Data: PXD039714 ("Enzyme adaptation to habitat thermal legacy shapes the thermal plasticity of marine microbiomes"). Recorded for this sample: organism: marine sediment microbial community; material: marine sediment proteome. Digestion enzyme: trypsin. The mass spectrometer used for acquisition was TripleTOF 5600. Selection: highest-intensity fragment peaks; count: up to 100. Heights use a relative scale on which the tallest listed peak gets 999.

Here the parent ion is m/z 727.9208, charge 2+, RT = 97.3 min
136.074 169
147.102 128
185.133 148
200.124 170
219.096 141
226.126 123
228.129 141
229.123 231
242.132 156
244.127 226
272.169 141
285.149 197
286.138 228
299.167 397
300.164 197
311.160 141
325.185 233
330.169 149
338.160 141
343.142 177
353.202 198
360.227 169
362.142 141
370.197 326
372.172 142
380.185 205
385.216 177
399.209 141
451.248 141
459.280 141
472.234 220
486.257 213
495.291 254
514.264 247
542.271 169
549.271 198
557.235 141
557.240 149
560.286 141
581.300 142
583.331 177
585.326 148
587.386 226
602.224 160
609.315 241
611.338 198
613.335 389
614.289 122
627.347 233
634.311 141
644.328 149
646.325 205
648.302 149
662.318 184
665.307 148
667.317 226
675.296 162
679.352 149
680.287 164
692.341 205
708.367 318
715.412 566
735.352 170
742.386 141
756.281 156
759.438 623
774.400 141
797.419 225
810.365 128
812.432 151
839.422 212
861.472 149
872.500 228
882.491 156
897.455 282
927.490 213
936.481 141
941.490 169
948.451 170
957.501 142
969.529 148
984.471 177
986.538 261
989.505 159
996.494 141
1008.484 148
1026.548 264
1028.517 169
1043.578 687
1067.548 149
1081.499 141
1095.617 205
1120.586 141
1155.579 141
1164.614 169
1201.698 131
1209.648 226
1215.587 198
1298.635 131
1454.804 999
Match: IANLGNLGDKVNVK
P(correct): 0.99
Competing matches: none found
Modified residues: none; Formula: C63H111N19O20; Calculated mass: 1453.8253 Da; Intensity explained: 17%; Backbone bonds with an ion: 7 of 13
Matched peaks:
m/z 1043.58: y(10)
m/z 759.44: y(7)
m/z 299.17: b(3)
m/z 1026.55: y(10)-NH3
m/z 627.35: y(12)-NH3++
m/z 587.39: y(5)
m/z 1209.65: b(12)
m/z 1095.62: b(11)
m/z 583.33: b(6)
m/z 360.23: y(3)
m/z 969.53: y(9)-NH3